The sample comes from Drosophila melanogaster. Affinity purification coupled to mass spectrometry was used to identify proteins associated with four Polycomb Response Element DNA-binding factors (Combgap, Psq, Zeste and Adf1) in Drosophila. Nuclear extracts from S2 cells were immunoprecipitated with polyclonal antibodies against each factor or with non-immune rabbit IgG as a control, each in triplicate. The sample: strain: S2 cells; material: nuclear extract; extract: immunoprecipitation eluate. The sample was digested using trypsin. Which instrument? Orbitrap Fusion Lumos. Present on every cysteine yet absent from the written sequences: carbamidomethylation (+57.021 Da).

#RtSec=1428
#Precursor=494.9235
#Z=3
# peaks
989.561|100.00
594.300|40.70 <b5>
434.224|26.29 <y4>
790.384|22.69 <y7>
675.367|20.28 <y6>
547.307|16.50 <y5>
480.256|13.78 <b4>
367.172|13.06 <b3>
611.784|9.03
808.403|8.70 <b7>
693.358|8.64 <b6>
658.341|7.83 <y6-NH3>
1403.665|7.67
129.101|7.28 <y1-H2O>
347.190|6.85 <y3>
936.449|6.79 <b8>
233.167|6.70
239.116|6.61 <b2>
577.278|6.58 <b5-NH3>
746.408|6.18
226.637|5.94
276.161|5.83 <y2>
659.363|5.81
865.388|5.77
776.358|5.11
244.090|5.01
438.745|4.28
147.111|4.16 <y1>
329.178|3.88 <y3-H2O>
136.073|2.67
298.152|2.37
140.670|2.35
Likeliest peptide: THQINVDQISAEK
Assignment confidence: 99%
Mods: none; Chemical formula: C62H103N19O23; Theoretical neutral mass: 1481.7474 Da; Intensity explained: 57%; Bond coverage: 11 of 12; Protein match: Regulatory protein zeste (z, P09956); Position in protein: 264-276; Species: Drosophila melanogaster; Neutral mass: 1481.749 Da; Residues the ladder does not order: T1-H2